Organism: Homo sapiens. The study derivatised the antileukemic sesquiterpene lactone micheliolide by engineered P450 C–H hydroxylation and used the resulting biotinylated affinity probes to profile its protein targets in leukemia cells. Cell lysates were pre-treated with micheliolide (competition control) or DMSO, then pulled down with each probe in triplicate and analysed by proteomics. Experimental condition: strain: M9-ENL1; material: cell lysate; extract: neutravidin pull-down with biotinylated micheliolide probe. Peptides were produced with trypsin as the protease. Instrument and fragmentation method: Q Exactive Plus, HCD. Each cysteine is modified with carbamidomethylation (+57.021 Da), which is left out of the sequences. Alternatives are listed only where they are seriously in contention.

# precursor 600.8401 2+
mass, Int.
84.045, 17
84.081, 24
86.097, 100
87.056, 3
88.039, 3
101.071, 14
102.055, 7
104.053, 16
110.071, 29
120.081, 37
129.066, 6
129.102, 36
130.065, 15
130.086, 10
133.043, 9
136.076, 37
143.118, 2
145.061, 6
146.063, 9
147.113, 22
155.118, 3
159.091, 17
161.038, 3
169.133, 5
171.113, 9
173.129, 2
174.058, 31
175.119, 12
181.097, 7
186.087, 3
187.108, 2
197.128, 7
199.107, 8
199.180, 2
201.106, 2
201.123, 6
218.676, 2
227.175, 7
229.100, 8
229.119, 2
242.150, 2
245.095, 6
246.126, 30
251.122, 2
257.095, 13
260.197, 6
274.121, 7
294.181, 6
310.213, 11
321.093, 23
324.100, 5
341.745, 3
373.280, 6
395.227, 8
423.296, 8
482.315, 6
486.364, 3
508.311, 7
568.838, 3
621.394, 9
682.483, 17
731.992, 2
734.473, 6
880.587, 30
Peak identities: 84.08 [immonium K-NH3], 86.10 [immonium L/I], 104.05 [immonium M], 129.10 [y(1)-H2O], 130.09 [y(1)-NH3], 146.06 [a(1)], 147.11 [y(1)], 174.06 [b(1)], 257.10 [b(2)-CH4SO], 260.20 [y(2)], 310.21 [int. PVI], 321.09 [b(2)], 341.75 [y(6)²⁺], 373.28 [y(3)], 395.23 [int. PTPV], 423.30 [int. PVIL], 486.36 [y(4)], 508.31 [int. PTPVI], 568.84 [precursor-CH4SO²⁺], 621.39 [int. PTPVIL], 682.48 [y(6)], 880.59 [y(8)]
Likeliest peptide: (ac)-MM(ox)PTPVILLK
Estimated confidence: fairly confident, 90%
Other contenders: (ac)-M(ox)MPTPVILLK - doubtful, 5%
The doubt is over which residue is modified.
Elemental formula: C55H97N11O14S2
Error: -0.1 ppm
Explained intensity: 52%
Backbone bonds with an ion: 7 of 9
From protein: T-complex protein 1 subunit eta (CCT7, Q99832)
Protein positions: 1-10
Species: Homo sapiens
Observed mass: 1199.666 Da
Order not shown by the fragments: P3-T4, P5-V6